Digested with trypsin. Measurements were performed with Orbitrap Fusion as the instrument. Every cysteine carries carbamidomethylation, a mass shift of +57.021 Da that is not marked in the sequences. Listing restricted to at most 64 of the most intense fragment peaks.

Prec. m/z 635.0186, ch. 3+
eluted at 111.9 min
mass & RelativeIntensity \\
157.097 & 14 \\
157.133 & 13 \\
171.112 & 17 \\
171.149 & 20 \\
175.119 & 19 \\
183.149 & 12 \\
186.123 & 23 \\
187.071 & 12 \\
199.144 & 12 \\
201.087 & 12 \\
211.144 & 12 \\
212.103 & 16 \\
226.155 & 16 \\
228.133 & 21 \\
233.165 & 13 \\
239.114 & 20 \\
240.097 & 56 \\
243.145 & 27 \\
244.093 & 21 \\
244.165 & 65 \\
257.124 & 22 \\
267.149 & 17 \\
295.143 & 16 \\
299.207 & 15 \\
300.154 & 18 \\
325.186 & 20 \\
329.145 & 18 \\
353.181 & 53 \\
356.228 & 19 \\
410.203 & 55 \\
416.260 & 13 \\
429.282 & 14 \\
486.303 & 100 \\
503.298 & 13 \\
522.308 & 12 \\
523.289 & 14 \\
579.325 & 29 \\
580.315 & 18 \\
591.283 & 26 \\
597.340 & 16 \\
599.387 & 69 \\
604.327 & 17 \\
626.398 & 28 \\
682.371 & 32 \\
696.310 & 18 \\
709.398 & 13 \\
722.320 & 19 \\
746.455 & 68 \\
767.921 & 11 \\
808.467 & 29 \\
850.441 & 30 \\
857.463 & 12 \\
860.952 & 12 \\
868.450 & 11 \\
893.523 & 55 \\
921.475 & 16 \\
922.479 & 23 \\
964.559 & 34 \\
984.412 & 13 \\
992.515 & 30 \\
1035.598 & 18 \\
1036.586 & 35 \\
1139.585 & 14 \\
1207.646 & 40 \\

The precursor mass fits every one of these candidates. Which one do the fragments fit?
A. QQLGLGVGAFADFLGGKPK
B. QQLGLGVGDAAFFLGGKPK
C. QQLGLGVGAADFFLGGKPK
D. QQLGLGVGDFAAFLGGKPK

Final answer: B, QQLGLGVGDAAFFLGGKPK.

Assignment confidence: high, 99%
Fragment matches: y5+ (486.303) | y6+ (599.387) | y7+ (746.455) | y2+ (244.165) | b2-NH3+ (240.097) | y8+ (893.523) | b4-NH3+ (410.203) | b3-NH3+ (353.181) | y12+ (1207.646) | y9+ (964.559) | y14++ (682.371) | b11-H2O+ (992.515) | b9-H2O+ (850.441) | b6-H2O+ (579.325) | internal-GGK (243.145) | internal-GK (186.123) | b2+ (257.124) | internal-GDA (244.093) | internal-GLG (228.133) | b2-H2O+ (239.114) | internal-LGGK (356.228) | internal-GVGD (329.145) | y10+ (1035.598) | y12++ (604.327) | internal-LG (171.112) | internal-FF-CO (267.149) | internal-FF (295.143) | b6+ (597.340) | y2-H2O+ (226.155) | b10-H2O+ (921.475) | internal-GV (157.097) | b12-H2O+ (1139.585) | y4+ (429.282) | b5-NH3+ (523.289) | b5-H2O+ (522.308) | internal-DA (187.071) | b9+ (868.450)